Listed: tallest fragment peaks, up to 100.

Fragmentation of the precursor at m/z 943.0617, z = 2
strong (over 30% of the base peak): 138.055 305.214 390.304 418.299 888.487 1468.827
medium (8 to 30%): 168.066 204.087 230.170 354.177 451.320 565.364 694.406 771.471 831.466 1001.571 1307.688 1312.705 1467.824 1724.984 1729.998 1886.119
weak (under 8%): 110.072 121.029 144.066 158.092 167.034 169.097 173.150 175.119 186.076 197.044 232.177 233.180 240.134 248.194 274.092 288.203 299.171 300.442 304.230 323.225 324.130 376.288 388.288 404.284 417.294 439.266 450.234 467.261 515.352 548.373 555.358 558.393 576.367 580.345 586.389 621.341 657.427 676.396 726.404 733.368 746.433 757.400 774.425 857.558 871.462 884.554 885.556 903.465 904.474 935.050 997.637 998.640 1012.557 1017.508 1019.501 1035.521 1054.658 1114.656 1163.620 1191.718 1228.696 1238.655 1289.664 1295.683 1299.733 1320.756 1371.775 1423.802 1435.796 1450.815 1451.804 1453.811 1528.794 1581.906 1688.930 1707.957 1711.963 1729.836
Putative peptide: (+304.21)-IPAANILGHENK(+304.21), 99%
Mods: a TMTpro tag on the N-terminus and a TMTpro tag on K12; Molecular formula: C72[13C]14H143N19[15N]4O23; Error: +0.5 ppm; Bond coverage: 11 of 11; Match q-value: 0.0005; Precursor neutral mass: 1884.109 Da
Peak identities: 418.30: b1, 390.30: a1, 305.21: tag ion, 888.49: y5, 831.47: y4, 1001.57: y6, 565.36: y2, 451.32: y1, 694.41: y3, 1467.82: y11, 771.47: b5, 354.18: internal PAAN, 467.26: internal PAANI, 586.39: b3, 110.07: imm. H, 657.43: b4, 1228.70: y8, 884.55: b6, 1299.73: y9, 1054.66: b8, 1114.66: y7, 240.13: internal PAA, 1191.72: b9, 580.35: internal PAANIL, 1320.76: b10, 169.10: internal PA, 558.39: a3, 871.46: y5-17, 997.64: b7, 515.35: b2, 324.13: internal GHE, 676.40: y3-18, 299.17: internal ANI

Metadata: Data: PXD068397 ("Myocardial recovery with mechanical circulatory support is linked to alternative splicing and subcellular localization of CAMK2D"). organism=Homo sapiens. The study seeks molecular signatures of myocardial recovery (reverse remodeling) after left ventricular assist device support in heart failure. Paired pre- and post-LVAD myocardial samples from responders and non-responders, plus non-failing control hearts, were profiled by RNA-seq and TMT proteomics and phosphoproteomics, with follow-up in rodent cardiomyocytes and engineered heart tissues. The digest was prepared with trypsin. The mass spectrometer used for acquisition was Q Exactive HF-X. Note that fragments of known charge are reported as if singly charged.